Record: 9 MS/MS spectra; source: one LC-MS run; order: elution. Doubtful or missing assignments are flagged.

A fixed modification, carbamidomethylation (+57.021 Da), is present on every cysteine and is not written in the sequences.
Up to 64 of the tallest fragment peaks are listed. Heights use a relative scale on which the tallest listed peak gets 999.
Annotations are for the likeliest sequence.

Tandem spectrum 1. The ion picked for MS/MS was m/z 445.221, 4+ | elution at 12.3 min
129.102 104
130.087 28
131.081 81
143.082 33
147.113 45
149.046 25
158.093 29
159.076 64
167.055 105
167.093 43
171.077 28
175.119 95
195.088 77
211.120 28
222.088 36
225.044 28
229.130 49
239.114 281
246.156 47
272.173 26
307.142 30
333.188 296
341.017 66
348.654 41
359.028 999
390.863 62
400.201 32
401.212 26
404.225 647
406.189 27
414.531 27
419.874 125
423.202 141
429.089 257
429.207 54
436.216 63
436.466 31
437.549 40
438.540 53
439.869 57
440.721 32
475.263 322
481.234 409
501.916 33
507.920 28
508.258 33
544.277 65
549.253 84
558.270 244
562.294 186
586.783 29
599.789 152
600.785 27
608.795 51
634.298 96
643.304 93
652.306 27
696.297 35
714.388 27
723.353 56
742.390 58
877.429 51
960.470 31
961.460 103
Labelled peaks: y4 404.23 | b9++ 481.23 | y5 475.26 | y3 333.19 | b2 239.11 | b11++ 558.27 | y6 562.29 | b12-H2O++ 599.79 | b9 961.46 | y1 175.12 | b13-H2O++ 643.30 | GT-CO internal 131.08 | GT internal 159.08 | b15++ 723.35 | y10-NH3++ 429.21 | b12++ 608.80 | y2-NH3 229.13 | y2 246.16 | AA internal 143.08 | precursor-H2O++++ 440.72 | y1-NH3 158.09 | b5+++ 211.12 | b13++ 652.31
Call: THHRVESGGPGTSAASAR 99%
Formula: C71H116N28O26
Observed mass: 1776.855 Da
Residues whose order the peaks leave open: T1-H2, H3-V5, E6-G9, P10-G11

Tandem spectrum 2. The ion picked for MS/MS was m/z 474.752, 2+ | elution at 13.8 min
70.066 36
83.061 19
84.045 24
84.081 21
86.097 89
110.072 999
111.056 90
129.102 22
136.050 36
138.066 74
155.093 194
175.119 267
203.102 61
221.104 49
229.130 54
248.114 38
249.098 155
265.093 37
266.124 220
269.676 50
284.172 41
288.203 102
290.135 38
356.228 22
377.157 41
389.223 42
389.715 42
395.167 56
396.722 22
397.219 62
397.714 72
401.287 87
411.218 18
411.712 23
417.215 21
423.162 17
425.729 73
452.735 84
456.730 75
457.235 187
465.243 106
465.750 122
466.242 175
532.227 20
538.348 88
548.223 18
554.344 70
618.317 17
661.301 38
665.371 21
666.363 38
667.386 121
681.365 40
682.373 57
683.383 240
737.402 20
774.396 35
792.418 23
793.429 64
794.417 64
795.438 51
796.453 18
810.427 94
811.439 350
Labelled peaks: imm H 110.07 | y6 811.44 | y1 175.12 | y5 683.38 | b2 266.12 | precursor-NH3++ 466.24 | b2-NH3 249.10 | precursor-H2O++ 465.75 | y2 288.20 | imm L/I 86.10 | y3 401.29 | y6-NH3++ 397.71 | y4 554.34 | y6-H2O 793.43 | y6-NH3 794.42 | y6-H2O++ 397.22 | b3 395.17 | b3-H2O 377.16 | b5 661.30 | b2-H2O 248.11 | y5-NH3 666.36 | b6 774.40 | imm E-H2O 84.05 | y5-H2O 665.37 | b4 548.22
Call: HQEH(+15.99)ILR 75%
Observed mass: 947.489 Da

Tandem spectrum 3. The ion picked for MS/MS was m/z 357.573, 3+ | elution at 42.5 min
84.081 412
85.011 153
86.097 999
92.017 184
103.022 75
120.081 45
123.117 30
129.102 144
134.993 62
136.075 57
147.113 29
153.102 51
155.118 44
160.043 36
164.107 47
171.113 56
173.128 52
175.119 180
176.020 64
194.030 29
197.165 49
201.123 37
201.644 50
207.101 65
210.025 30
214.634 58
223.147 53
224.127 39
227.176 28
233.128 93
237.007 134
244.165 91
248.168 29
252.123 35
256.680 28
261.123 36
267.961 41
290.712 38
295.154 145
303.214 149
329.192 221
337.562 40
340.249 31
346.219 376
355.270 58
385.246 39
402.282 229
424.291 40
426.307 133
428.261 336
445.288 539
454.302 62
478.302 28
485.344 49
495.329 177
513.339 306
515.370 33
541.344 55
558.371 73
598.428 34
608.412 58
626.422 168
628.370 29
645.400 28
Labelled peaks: imm L/I 86.10 | y3 445.29 | imm K-NH3 84.08 | y2 346.22 | y3-NH3 428.26 | b5 513.34 | y2-NH3 329.19 | y1 175.12 | b5-H2O 495.33 | b6 626.42 | b4 426.31 | y4 558.37 | b6-H2O 608.41 | b3 355.27 | y3-NH3++ 214.63 | y4-NH3 541.34 | y3++ 223.15 | SL-CO internal 173.13 | a5 485.34 | LLAS internal 385.25 | SL internal 201.12 | a6 598.43 | y5-NH3 628.37 | b5-H2O++ 248.17 | LL internal 227.18 | y5 645.40
Call: KLLASLVK(+43.01)R 90%
Formula: C48H91N15O12
Observed mass: 1069.697 Da
Residues whose order the peaks leave open: K1-L3

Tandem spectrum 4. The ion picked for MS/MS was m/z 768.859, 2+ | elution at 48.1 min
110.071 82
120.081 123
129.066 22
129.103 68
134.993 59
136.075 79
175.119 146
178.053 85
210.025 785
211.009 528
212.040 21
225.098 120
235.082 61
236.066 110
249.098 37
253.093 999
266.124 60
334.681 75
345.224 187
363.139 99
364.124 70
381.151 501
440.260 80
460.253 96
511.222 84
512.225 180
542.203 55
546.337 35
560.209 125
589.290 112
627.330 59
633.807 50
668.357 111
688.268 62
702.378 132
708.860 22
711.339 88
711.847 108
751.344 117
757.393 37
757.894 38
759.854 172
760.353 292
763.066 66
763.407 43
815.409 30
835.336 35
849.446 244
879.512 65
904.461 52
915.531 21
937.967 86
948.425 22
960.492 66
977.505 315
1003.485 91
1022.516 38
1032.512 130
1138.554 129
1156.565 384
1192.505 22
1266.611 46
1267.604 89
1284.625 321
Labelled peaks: nothing assigned
Call: no peptide assigned
Observed mass: 1535.703 Da

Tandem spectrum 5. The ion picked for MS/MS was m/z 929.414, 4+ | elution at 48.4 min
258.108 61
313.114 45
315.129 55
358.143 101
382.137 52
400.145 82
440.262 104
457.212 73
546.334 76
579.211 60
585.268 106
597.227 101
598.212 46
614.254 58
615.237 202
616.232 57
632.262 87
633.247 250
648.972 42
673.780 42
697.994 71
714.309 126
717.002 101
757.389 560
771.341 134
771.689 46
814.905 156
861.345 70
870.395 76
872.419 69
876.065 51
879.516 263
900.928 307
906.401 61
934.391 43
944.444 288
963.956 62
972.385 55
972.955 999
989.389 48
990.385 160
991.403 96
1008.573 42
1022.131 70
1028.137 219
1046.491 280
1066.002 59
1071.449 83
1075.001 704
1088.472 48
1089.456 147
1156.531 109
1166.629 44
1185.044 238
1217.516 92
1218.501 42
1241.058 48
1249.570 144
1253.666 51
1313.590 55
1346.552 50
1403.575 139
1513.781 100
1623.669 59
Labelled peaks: y19++ 972.96 | y21++ 1075.00 | y14++ 757.39 | y17++ 900.93 | y18++ 944.44 | y20++ 1046.49 | y8 879.52 | b7 633.25 | y23++ 1185.04 | y29+++ 1028.14 | b7-H2O 615.24 | b10 990.39 | y15++ 814.91 | b11 1089.46 | y24++ 1249.57 | b14 1403.58 | PMEVQE internal 714.31 | y22++ 1156.53 | PMEVQ internal 585.27 | y8++ 440.26 | PME internal 358.14 | y21+++ 717.00 | y14 1513.78 | b12 1217.52 | b11-H2O 1071.45 | b5-H2O 400.15 | y5 546.33 | PMEV internal 457.21 | y20+++ 697.99 | b9 861.35 | y16++ 872.42 | y19-H2O++ 963.96 | QE internal 258.11 | y21-H2O++ 1066.00 | b16 1623.67 | QEG internal 315.13 | y25++ 1313.59 | y25+++ 876.07 | y12 1253.67 | b13 1346.55 | y24-NH3++ 1241.06 | b4-H2O 313.11 | y11 1166.63 | y19+++ 648.97
Call: Q(+0.98)GSGSSQPMEVQEGYGFGSGDDPYSSAEPHVSGVKR 55% / QGSGSSQ(+0.98)PMEVQEGYGFGSGDDPYSSAEPHVSGVKR 35%
These differ only in where the modification sits.
Observed mass: 3713.627 Da

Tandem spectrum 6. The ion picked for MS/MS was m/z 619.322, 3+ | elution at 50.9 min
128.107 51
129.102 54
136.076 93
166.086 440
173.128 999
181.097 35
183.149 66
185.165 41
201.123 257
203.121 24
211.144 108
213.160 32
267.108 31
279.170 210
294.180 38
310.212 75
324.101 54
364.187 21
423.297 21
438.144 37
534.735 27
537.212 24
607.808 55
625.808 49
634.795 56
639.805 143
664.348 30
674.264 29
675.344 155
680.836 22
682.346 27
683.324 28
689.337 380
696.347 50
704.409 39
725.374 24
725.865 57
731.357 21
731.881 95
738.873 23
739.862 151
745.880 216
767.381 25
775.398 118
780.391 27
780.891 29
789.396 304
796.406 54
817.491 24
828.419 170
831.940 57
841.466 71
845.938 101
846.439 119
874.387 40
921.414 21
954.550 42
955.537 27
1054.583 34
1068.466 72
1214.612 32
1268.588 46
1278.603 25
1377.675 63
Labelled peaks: a2 173.13 | y1 166.09 | b13++ 789.40 | b2 201.12 | y2 279.17 | y13++ 828.42 | b12++ 739.86 | b14++ isotope 846.44 | PL internal 211.14 | b14++ 845.94 | imm Y 136.08 | PLV internal 310.21 | PL-CO internal 183.15 | b10++ 634.80 | YC internal 324.10 | b10 1268.59 | LV-CO internal 185.17 | b7 874.39 | YCN internal 438.14 | LV internal 213.16 | HE internal 267.11 | b13-NH3++ 780.89 | b11++ 683.32 | b13-H2O++ 780.39 | VYCN internal 537.21 | b12-NH3++ 731.36 | PLVL internal 423.30 | b3 364.19
Call: TVYCNVHKHEPLVLF 99%
Formula: C86H130N22O22S
Observed mass: 1854.944 Da
Residues whose order the peaks leave open: T1-V2, C4-H7, K8-E10

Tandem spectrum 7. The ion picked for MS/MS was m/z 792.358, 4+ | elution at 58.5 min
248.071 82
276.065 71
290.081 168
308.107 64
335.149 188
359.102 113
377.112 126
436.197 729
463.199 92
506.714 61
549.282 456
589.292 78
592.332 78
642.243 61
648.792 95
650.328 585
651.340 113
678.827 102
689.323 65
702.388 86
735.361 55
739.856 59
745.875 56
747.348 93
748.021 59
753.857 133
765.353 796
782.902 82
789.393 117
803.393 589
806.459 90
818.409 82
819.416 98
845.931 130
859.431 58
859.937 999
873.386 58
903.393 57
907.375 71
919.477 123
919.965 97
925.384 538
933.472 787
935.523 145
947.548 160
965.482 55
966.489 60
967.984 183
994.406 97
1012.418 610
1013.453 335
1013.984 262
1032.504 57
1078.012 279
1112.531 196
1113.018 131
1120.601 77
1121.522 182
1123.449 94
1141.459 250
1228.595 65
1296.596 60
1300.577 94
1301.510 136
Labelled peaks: b14++ 859.94 | y6 765.35 | b15++ 933.47 | y3 436.20 | y8 1012.42 | b13++ 803.39 | y5 650.33 | y7 925.38 | y4 549.28 | b8-NH3 1013.45 | b17++ 1078.01 | y9 1141.46 | b18-H2O++ 1112.53 | y2 335.15 | b18++ 1121.52 | CE internal 290.08 | b12++ 753.86 | b18-NH3++ 1113.02 | CES internal 377.11 | CES-H2O internal 359.10 | y8-H2O 994.41 | b10++ 648.79 | b21-H2O++ 1300.58 | y9-H2O 1123.45 | y6-H2O 747.35 | y7++ 463.20 | SC internal 248.07 | y7-H2O 907.38 | CD internal 276.07 | FC internal 308.11 | y8++ 506.71 | y10-H2O++ 642.24 | b18+++ 748.02 | b21+++ 873.39
Call: TVYCNVHK(+27.99)HEPLVLFCESCDTLTCR 70% / T(+27.99)VYCNVHKHEPLVLFCESCDTLTCR 15%
These differ only in where the modification sits.
Observed mass: 3165.403 Da

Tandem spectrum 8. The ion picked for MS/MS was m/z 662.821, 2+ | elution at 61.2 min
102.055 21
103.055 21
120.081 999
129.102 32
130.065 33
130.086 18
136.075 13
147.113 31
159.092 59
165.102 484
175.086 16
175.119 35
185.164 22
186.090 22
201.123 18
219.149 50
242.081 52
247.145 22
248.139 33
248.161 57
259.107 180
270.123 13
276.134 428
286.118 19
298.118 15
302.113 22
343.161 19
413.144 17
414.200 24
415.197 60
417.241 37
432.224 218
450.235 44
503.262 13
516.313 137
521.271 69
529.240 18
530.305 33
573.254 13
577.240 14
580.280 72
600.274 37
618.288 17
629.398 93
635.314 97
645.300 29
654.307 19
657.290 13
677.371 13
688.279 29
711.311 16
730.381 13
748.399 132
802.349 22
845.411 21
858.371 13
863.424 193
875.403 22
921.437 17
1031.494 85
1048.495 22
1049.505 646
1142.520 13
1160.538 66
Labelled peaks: imm F 120.08 | y8 1049.51 | b2 276.13 | y3-H2O 432.22 | y7 863.42 | b2-NH3 259.11 | y6 748.40 | y5 635.31 | y8-H2O 1031.49 | y9-H2O++ 580.28 | y4 521.27 | WDL internal 415.20 | imm W 159.09 | y2 248.16 | y3 450.24 | a2 248.14 | y1-H2O 129.10 | y1 147.11 | DLNA internal 414.20 | WD internal 302.11 | b7 875.40 | y7-H2O 845.41 | DLN internal 343.16 | precursor-NH3++ 654.31 | y1-NH3 130.09 | WDLN internal 529.24 | y5-NH3 618.29 | b4 577.24 | y4-H2O 503.26 | y6-H2O 730.38 | b7-NH3 858.37
Call: FQWDLNAW(+15.99)TK 90%
Formula: C63H85N15O17
Observed mass: 1323.627 Da
Residues whose order the peaks leave open: F1-Q2

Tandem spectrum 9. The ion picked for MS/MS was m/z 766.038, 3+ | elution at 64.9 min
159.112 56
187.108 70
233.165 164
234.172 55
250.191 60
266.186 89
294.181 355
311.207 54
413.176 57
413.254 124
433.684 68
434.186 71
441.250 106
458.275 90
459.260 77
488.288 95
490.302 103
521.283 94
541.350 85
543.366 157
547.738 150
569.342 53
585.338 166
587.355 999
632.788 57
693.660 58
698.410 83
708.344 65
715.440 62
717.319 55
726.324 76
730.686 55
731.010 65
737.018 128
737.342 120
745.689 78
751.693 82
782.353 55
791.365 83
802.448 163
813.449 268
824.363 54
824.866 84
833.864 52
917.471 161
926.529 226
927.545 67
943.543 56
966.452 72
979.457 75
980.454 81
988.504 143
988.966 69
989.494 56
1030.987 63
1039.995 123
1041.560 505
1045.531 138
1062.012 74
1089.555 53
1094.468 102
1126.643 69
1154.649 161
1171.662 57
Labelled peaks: y5 587.36 | y2 294.18 | b5 585.34 | y7 802.45 | y8 917.47 | b9++ 547.74 | y9 988.50 | PPVF internal 441.25 | y4 490.30 | b9 1094.47 | b14++ 791.37 | b6 698.41 | b8 isotope 980.45 | b8 979.46 | b7++ isotope 434.19 | b2 187.11 | b7++ 433.68 | a2 159.11 | b14-H2O++ 782.35 | y10 1089.56
Call: VSLERLDLDLTADSQPPVFK plus an iron(III) ion in place of three protons (+52.911 Da), site not determined 90%
Observed mass: 2295.092 Da

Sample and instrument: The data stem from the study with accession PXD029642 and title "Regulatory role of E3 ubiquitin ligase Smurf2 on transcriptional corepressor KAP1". The sample material stems from Homo sapiens. The sample: strain: HEK293T; material: cells; genotype: FLAG-KAP1 overexpression. Digested with trypsin. How were the spectra acquired? On Q Exactive, using HCD.